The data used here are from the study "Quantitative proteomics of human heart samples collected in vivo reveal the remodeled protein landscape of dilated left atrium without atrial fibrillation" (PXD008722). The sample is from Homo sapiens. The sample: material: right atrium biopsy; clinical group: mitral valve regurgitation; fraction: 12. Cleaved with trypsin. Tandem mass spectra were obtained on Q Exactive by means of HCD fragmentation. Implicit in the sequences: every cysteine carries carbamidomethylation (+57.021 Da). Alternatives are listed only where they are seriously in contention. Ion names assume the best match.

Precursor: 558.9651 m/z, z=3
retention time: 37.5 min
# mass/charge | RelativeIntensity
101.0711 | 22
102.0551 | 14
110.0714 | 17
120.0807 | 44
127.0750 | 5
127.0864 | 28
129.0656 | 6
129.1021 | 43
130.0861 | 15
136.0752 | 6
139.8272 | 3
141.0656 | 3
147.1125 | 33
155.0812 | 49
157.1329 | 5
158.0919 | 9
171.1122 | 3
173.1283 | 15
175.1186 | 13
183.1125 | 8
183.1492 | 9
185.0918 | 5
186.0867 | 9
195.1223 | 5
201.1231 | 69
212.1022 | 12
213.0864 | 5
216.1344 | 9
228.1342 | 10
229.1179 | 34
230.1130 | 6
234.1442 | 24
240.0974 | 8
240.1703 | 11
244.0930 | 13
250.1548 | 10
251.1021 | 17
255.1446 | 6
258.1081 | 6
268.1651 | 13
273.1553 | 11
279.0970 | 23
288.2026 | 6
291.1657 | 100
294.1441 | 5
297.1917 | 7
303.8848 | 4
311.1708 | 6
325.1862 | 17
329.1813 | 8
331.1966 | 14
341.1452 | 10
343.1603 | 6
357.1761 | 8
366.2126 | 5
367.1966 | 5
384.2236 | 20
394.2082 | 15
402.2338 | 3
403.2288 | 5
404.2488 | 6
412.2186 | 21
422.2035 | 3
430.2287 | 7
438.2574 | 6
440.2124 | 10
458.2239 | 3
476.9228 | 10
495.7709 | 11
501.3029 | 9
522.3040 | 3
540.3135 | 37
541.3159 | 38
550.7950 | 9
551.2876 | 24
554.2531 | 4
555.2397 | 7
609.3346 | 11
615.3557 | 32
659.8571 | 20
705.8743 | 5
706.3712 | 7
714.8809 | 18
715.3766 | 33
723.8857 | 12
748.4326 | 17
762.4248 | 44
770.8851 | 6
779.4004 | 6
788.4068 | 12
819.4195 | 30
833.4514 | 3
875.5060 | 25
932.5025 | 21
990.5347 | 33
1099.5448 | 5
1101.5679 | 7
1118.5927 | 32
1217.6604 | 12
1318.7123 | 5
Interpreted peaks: {"147.1125": "y1", "234.1442": "y2", "331.1966": "y3", "402.2338": "y4", "615.3557": "y6", "762.4248": "y7", "875.5060": "y8", "438.2574": "y8(2+)", "990.5347": "y9", "495.7709": "y9(2+)", "1118.5927": "y10", "1217.6604": "y11", "609.3346": "y11(2+)", "1318.7123": "y12", "659.8571": "y12(2+)", "723.8857": "y13(2+)", "788.4068": "y14(2+)", "229.1179": "b2", "357.1761": "b3", "458.2239": "b4", "129.1021": "y1-18", "130.0861": "y1-17", "216.1344": "y2-18", "384.2236": "y4-18", "1101.5679": "y10-17", "550.7950": "y10-18(2+)", "551.2876": "y10-17(2+)", "714.8809": "y13-18(2+)", "715.3766": "y13-17(2+)", "779.4004": "y14-18(2+)", "440.2124": "b4-18", "1099.5448": "b10-18", "201.1231": "a2", "329.1813": "a3", "430.2287": "a4", "185.0918": "int PS", "212.1022": "int QT-18", "228.1342": "int VQ", "230.1130": "int QT", "244.0930": "int QD", "258.1081": "int Q[Deamidated]Q", "343.1603": "int VQD", "101.0711": "immonium Q", "120.0807": "immonium F"}
Proposed peptide: VQ[Deamidated]QTVQDLFGRAPSK (confidence 0.99)
Elemental formula: C73H119N21O24
Monoisotopic mass: 1673.8737 Da
Intensity explained: 52%
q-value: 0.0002
Taxon: Homo sapiens